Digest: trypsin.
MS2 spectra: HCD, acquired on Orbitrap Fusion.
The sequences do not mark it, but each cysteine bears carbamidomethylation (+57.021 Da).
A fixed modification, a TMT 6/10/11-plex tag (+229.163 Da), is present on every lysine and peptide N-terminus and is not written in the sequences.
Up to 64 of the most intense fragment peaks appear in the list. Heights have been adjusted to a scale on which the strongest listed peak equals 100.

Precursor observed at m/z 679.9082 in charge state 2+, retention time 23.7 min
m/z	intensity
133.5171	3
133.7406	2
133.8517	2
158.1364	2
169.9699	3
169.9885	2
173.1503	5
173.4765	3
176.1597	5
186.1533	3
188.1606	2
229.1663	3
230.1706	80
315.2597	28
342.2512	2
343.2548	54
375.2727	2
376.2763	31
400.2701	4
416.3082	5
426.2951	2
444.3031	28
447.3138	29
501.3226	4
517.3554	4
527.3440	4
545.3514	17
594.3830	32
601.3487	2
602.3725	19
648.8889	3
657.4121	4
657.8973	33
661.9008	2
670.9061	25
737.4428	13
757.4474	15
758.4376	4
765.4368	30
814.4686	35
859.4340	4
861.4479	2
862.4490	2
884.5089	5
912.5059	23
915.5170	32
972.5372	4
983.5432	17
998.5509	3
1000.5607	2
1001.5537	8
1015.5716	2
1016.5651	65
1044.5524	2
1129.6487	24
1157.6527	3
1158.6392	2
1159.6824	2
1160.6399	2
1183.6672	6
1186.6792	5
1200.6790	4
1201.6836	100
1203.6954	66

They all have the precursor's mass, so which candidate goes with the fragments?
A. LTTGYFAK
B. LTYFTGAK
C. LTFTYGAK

Chosen: A (LTTGYFAK). In terms of matched b and y ions, the counts are 14 for A, 8 for B and 8 for C.

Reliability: 99%
Annotated peaks:
230.1706,intact tag
315.2597,a1
343.2548,b1
376.2763,y1
416.3082,a2
426.2951,b2-H2O
444.3031,b2
447.3138,y2
517.3554,a3
527.3440,b3-H2O
545.3514,b3
594.3830,y3
602.3725,b4
670.9061,parent-H2O(2+)
737.4428,a5
757.4474,y4
765.4368,b5
814.4686,y5
884.5089,a6
912.5059,b6
915.5170,y6
983.5432,b7
998.5509,y7-H2O
1016.5651,y7